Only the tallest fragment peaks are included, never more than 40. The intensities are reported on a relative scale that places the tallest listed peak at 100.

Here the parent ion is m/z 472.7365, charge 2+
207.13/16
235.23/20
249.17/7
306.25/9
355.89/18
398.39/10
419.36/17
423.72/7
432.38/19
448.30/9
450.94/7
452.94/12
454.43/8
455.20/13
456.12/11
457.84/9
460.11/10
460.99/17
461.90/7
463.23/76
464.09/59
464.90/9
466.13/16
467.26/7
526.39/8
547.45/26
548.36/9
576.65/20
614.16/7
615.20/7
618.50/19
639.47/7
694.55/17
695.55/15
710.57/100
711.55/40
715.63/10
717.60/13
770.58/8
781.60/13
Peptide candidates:
* YAYQIMR, very strong
Elemental formula: C43H65N11O11S; Precursor error: -0.1 ppm; Matched intensity: 40%; Backbone bonds with an ion: 6 of 6; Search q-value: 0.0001; Taxon: Selaginella moellendorffii; Residues whose order the peaks leave open: none
Peak assignments: 235.23: b(2), 306.25: y(2), 355.89: y(5)++, 398.39: b(3), 419.36: y(3), 526.39: b(4), 547.45: y(4), 548.36: y(4) M+1, 639.47: b(5), 710.57: y(5), 711.55: y(5) M+1, 770.58: b(6), 781.60: y(6)

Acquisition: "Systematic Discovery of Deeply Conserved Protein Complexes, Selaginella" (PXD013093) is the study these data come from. This sample is of Selaginella moellendorffii origin. Protease for the digest: trypsin. Note that the instrument was Orbitrap Fusion Lumos. Low-resolution MS/MS; allow 0.5 m/z on fragment masses.